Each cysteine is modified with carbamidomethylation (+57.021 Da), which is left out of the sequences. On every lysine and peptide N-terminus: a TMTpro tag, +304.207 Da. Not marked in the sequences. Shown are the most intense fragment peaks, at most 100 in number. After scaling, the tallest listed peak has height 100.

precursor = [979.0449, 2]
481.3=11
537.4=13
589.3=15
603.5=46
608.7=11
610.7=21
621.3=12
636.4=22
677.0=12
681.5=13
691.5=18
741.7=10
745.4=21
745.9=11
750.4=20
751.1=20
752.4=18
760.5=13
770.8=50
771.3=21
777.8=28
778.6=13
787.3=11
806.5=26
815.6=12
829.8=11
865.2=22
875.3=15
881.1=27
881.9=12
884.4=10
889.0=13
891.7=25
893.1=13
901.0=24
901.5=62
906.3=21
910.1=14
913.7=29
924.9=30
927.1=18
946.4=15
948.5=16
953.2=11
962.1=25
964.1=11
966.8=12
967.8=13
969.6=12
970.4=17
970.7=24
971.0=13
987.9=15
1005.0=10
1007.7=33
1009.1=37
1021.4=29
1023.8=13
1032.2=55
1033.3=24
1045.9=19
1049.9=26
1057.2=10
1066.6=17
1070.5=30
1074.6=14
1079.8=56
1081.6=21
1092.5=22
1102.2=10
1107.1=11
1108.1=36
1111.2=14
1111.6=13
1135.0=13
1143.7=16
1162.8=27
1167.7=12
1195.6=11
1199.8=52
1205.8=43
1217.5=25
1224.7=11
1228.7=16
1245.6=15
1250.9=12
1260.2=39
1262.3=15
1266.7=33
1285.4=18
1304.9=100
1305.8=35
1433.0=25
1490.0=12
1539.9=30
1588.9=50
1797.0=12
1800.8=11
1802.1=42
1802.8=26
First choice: LCLSISNLVQGVNVH
Probability correct: 0.99
Mass error: -1.8 ppm
Matched intensity: 27%
Backbone bonds with an ion: 10 of 14
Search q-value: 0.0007
Termini: one end was not made by the enzyme
Order not fixed by the main ion series: C2-L3, S6-L8, N13-V14
Peak labels:
636.4: y6-NH3
691.5: b3
750.4: a4
752.4: y7
760.5: b4-H2O
770.8: y14++
778.6: b4
891.7: b5
970.4: precursor-H2O++
1066.6: y10
1074.6: b7-H2O
1205.8: b8
1266.7: y12
1304.9: b9
1305.8: b9 isotope
1433.0: b10
1490.0: b11
1539.9: y14
1588.9: b12
1802.1: b14

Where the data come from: Sample from Macaca mulatta. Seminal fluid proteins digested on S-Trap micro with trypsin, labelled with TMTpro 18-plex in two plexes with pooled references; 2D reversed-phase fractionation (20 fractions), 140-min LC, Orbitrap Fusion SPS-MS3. Proteolytic enzyme: trypsin. MS instrument: Orbitrap Fusion. Fragment tolerance: 0.5 m/z.